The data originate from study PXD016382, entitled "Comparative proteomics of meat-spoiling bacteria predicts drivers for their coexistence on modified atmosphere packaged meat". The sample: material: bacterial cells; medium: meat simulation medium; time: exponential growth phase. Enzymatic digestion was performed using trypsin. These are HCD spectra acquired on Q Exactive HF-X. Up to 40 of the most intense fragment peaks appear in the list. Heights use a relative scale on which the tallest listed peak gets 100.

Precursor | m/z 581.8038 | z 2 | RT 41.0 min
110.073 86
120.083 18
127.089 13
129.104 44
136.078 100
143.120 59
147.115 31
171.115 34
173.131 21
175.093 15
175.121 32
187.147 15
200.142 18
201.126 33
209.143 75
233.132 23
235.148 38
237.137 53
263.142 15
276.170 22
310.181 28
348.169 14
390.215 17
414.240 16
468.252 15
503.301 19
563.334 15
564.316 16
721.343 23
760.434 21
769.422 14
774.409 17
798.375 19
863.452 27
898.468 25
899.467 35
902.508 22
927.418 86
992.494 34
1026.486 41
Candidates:
  AVESSWITNR (prob. 0.99)
Mods: none; Matched intensity: 18%
Peak labels:
a2: 143.120
b2: 171.115
y1: 175.121
y3: 390.215
y4: 503.301
y7: 863.452
y8: 992.494